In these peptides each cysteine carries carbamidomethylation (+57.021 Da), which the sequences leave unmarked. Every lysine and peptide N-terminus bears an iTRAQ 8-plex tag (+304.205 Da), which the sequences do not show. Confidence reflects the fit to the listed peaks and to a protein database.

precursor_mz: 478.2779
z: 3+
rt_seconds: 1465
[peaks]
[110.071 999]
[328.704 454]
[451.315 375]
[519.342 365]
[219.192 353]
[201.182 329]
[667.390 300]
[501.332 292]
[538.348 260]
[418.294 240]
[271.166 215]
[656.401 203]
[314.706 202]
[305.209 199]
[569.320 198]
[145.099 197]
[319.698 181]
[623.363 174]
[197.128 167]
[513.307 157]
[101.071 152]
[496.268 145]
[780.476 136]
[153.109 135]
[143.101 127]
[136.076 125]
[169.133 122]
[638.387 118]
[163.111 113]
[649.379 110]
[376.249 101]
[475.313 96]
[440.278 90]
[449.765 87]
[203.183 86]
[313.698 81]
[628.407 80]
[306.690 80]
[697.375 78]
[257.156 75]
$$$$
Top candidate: TYQIGDK (confidence 0.90)
Theoretical neutral mass: 1431.8183 Da | Mass error: -4.5 ppm | Backbone bonds with an ion: 4 of 6 | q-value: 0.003 | Residues whose order the peaks leave open: T1-Y2, G5-D6
Labelled peaks: 101.071 Imm-Q, 136.076 Imm-Y, 451.315 y1, 569.320 b2, 623.363 y3, 697.375 b3

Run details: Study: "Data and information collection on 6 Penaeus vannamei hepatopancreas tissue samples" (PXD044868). The sample analysed here came from Penaeus vannamei. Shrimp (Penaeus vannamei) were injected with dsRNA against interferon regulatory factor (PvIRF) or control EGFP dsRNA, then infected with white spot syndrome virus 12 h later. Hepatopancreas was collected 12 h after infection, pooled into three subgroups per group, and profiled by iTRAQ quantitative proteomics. The sample: material: hepatopancreas; treatment: white spot syndrome virus infection; time: 12 h post infection. Enzyme: trypsin. Measurements were performed with Q Exactive HF as the instrument.